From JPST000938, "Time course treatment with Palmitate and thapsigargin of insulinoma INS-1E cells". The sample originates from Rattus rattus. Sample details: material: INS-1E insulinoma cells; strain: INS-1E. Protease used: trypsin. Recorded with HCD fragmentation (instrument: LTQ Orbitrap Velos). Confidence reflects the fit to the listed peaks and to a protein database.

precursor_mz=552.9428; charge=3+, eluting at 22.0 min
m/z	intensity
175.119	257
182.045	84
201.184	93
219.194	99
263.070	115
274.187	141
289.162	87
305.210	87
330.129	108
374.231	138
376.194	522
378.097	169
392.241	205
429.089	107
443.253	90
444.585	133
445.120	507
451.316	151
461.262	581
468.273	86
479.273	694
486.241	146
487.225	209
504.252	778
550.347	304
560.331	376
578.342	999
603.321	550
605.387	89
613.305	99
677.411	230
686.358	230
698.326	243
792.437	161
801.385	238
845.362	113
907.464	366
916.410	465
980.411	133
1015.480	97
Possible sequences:
1. [iTRAQ8plex]-SSVVDDM[Oxidation]VQSNR (prob. 0.99)
Molecular formula: C59[13C]7H113N20[15N]O26S | Monoisotopic mass: 1655.8092 Da | Mass error: -1.6 ppm | Bond coverage: 11 of 11 | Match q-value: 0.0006 | Source protein: Inositol-3-phosphate synthase 1 (Isyna1, Q6AYK3) | Neutral mass: 1655.807 Da
Assigned peaks: b3 = 578.342, y4 = 504.252, b2 = 479.273, b2-H2O = 461.262, y5 = 603.321, y3 = 376.194, y8-CH4SO = 916.410, b3-H2O = 560.331, b6 = 907.464, a3 = 550.347, y1 = 175.119, y7-CH4SO = 801.385, b4 = 677.411, y6-CH4SO = 686.358, y4-NH3 = 487.225, b1 = 392.241, int. DDM[Oxidation] = 378.097, b5 = 792.437, y4-H2O = 486.241, y8 = 980.411, int. DM[Oxidation] = 263.070, int. VDD = 330.129, y9-CH4SO = 1015.480, cleaved tag = 305.210, y2 = 289.162